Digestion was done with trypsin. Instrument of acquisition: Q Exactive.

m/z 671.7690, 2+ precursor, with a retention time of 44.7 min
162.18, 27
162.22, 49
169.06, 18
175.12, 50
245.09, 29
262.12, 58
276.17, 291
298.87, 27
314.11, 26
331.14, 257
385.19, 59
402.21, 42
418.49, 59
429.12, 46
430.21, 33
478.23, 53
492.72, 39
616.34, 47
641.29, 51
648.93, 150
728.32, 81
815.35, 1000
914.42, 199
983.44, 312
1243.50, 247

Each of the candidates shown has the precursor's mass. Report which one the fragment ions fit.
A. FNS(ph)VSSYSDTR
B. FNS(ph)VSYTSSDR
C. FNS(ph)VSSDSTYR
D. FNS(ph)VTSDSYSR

The answer is A.

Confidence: confident, 99%
Fragment annotation: y1 175.12 | y2 276.17 | y4 478.23 | y5 641.29 | y6 728.32 | y7 815.35 | y8 914.42 | b2 262.12 | b3 429.12 | y9-H3PO4 983.44 | b2-NH3 245.09 | b3-H3PO4 331.14 | b4-H3PO4 430.21